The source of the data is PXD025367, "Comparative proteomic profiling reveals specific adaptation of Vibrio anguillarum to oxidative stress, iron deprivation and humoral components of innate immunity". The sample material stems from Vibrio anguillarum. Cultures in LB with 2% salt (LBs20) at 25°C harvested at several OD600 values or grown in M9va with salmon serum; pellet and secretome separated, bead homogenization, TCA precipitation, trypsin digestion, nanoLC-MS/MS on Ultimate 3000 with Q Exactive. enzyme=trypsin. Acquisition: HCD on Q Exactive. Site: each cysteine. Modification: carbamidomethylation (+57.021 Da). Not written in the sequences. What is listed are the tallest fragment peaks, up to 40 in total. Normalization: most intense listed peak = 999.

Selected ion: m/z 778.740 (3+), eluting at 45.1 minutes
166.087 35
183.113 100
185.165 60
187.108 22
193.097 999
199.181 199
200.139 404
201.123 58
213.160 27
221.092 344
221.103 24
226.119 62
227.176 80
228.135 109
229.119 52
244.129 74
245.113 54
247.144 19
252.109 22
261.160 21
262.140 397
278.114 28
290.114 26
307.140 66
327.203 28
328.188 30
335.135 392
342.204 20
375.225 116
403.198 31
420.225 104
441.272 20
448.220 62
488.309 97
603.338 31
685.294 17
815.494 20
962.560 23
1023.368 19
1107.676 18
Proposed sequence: GYNIVSGSTENHLFLVDLIDK
Assignment confidence: high
Modified residues: none; Chemical formula: C105H164N26O34; Theoretical neutral mass: 2333.1903 Da; Cleavages seen: 9 of 20; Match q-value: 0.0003; Source protein: Serine hydroxymethyltransferase (glyA, A0ABD4QW97); Precursor neutral mass: 2333.198 Da
What each peak is: 185.17 [IV-CO internal]; 187.11 [VS internal]; 193.10 [a(2)]; 199.18 [LI-CO internal]; 200.14 [NI-CO internal]; 201.12 [DL-CO internal]; 213.16 [IV internal]; 221.09 [b(2)]; 227.18 [LI internal]; 228.14 [NI internal]; 229.12 [DL internal]; 244.13 [y(2)-H2O]; 245.11 [y(2)-NH3]; 252.11 [NH internal]; 261.16 [LF internal]; 262.14 [y(2)]; 278.11 [YN internal]; 307.14 [a(3)]; 327.20 [NIV internal]; 328.19 [LVD internal]; 335.14 [b(3)]; 342.20 [DLI internal]; 375.23 [y(3)]; 420.23 [a(4)]; 441.27 [LVDL internal]; 448.22 [b(4)]; 488.31 [y(4)]; 603.34 [y(5)]; 815.49 [y(7)]; 962.56 [y(8)]